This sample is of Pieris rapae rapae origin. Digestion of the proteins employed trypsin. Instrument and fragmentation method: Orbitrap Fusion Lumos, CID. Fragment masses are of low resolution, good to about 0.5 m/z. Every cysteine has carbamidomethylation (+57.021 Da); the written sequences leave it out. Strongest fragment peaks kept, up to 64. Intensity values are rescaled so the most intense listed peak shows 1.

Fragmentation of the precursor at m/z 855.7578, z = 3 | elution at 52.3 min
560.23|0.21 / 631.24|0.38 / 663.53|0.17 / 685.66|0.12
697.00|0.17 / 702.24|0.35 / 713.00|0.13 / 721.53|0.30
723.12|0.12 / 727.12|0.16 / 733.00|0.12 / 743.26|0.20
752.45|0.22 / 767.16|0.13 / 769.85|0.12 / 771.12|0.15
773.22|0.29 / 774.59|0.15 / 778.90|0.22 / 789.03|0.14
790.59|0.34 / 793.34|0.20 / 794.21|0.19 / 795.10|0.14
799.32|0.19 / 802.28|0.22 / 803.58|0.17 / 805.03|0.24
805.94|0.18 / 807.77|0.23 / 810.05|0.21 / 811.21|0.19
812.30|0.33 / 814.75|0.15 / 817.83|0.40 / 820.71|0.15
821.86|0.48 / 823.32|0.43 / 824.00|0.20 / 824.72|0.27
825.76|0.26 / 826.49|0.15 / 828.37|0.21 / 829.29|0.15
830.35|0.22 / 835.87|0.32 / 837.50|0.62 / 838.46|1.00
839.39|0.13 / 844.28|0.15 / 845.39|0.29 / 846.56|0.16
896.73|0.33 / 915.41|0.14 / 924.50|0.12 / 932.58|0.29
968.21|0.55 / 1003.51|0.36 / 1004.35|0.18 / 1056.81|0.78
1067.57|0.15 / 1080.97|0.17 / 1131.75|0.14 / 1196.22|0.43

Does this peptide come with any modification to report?
None.

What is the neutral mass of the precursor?
The value is 2564.252 Da, the product of (m/z − 1.00728) and 3.

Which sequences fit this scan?
IAPLEQDKGEGNAGAGAAAAAAAQQER (near certain, 99%)

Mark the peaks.
560.23 (y4+); 631.24 (y5+); 702.24 (y6+); 773.22 (y7+); 844.28 (y8+); 915.41 (y9+); 835.87 (y19++); 767.16 (b7+); 790.59 (b17++); 896.73 (b20++); 932.58 (b21++); 968.21 (b22++); 1003.51 (b23++); 1067.57 (b24++); 1131.75 (b25++); 1196.22 (b26++)

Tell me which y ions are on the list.
y4, y5, y6, y7, y8, y9 and y19.

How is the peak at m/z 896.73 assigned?
At m/z 896.73: b20++, corresponding to the first 20 residues (IAPLEQDKGEGNAGAGAAAA), charge 2+.

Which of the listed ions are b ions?
b7, b17, b20, b21, b22, b23, b24, b25 and b26.

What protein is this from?
RRM domain-containing protein (PMACD_LOCUS770, A0A821LLE3, Pieris macdunnoughi), residues 361 to 387.